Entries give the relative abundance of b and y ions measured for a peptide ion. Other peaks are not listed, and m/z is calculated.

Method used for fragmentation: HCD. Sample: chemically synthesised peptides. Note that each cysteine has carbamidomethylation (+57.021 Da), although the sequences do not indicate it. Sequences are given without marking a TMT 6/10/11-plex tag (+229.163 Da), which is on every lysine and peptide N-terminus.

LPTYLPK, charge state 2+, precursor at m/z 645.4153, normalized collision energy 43
343.254:579 b1
376.276:210 y1
440.307:20 b2
473.328:999 y2
541.355:60 b3
586.413:70 y3
704.418:70 b4
749.476:20 y4
817.502:30 b5
850.524:20 y5
947.576:50 y6

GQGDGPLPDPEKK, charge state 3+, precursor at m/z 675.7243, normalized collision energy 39
287.192:40 b1
367.270:60 y2++
376.276:50 y1
415.250:50 b2
431.792:10 y3++
472.272:20 b3
480.318:999 y4++
586.358:50 y6++
587.299:180 b4
644.320:100 b5
719.937:30 y9++
733.534:10 y2
741.373:10 b6
854.457:40 b7
959.629:50 y4
1066.537:90 b9
1171.709:20 y6

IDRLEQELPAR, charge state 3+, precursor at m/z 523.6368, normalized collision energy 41
172.108:40 y3++
175.119:809 y1
246.156:60 y2
307.695:170 b3++
343.209:480 y3
343.254:160 b1
364.237:20 b4++
428.758:190 b5++
456.293:400 y4
458.281:260 b2
492.787:250 b6++
556.315:240 y9++
557.309:999 b7++
585.336:220 y5
613.851:310 b8++
662.377:120 b9++
697.896:120 b10++
713.394:250 y6
842.437:160 y7
856.509:40 b5
955.521:150 y8
984.568:20 b6
1113.610:100 b7
1226.694:30 b8

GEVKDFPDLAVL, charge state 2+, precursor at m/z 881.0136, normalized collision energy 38
231.170:30 y2
287.192:10 b1
416.234:50 b2
515.303:20 b3
567.832:150 b6++
616.358:30 b7++
673.871:999 b8++
730.414:320 b9++
765.932:380 b10++
815.466:60 b11++
987.588:60 b5
1134.656:20 b6
1346.736:20 b8

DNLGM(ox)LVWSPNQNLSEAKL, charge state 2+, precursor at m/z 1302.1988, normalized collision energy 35
345.197:973 b1
459.240:897 b2
489.360:858 y2
560.397:999 y3
572.324:871 b3
629.346:756 b4
671.880:51 y10++
689.440:423 y4
776.472:577 y5
808.436:90 y12++
988.534:743 b7
1003.599:282 y7
1131.657:141 y8
1174.613:205 b8
1236.651:102 b18++
1245.700:128 y9
1261.645:346 b9
1342.753:960 y10
1429.785:577 y11
1615.864:320 y12
1714.932:90 y13

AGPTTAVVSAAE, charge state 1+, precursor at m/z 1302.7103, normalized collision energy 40
148.060:30 y1
219.098:30 y2
301.207:759 b1
358.229:649 b2
455.282:100 b3
556.329:430 b4
657.377:969 b5
728.414:999 b6
827.482:330 b7
926.551:100 b8
1013.583:40 b9

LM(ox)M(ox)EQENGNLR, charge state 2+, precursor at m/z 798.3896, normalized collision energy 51
175.119:999 y1
288.203:170 y2
343.254:579 b1
402.246:70 y3
459.267:140 y4
490.290:120 b2
573.310:300 y5
702.353:80 y6
830.411:120 y7
959.454:70 y8

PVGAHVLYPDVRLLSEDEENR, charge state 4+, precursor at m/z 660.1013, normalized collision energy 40
175.119:160 y1
289.162:170 y2
346.208:789 b5++
395.742:230 b6++
418.204:40 y3
426.291:40 b2
452.284:50 b7++
483.313:230 b3
547.247:190 y4
554.350:999 b4
630.813:20 y10++
639.856:10 b10++
662.274:50 y5
680.347:819 y11++
691.409:260 b5
737.860:20 y12++
786.387:160 y13++
790.477:40 b6
791.317:20 y6
867.918:140 y14++
878.349:110 y7
924.460:210 y15++
973.995:80 y16++
991.433:90 y8
1104.517:90 y9
1163.677:60 b9